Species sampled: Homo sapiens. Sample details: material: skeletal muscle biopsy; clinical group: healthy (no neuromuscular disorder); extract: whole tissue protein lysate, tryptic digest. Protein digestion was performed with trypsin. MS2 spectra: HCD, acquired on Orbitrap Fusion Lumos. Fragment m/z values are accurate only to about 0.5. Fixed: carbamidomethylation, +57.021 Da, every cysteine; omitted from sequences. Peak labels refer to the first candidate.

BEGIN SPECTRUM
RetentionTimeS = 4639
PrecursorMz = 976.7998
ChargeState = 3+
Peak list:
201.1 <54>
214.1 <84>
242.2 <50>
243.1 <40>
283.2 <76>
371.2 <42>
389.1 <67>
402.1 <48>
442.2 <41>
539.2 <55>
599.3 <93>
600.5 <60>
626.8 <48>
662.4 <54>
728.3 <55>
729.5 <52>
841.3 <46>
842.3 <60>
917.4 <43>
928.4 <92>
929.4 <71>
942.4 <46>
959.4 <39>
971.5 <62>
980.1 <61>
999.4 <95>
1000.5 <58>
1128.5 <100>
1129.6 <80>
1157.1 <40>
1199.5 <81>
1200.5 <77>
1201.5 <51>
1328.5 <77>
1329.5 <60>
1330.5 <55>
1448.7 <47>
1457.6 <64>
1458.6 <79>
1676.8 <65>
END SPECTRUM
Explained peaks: y5 599.3, y6 728.3, y7 841.3, y8 928.4, y9 999.4, y10 1128.5, y11 1199.5, y12 1328.5, y13 1457.6, b2 242.2, b3 371.2, b4 442.2, b8 959.4, b8-NH3 942.4, a2 214.1, y9 isotope 1000.5, y10 isotope 1129.6, y12 isotope 1329.5
Ranked matches:
- QLEAEKMELQSALEEAEASLEHEEGK | confident, 98%
Mods: none | Calculated mass: 2927.3706 Da | Bond coverage: 13 of 25 | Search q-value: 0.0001 | Protein match: Myosin-7 (MYH7, P12883) | Protein's organism: Homo sapiens | Order not shown by the fragments: Q1-L2, E5-E8, L9-L13, H22-K26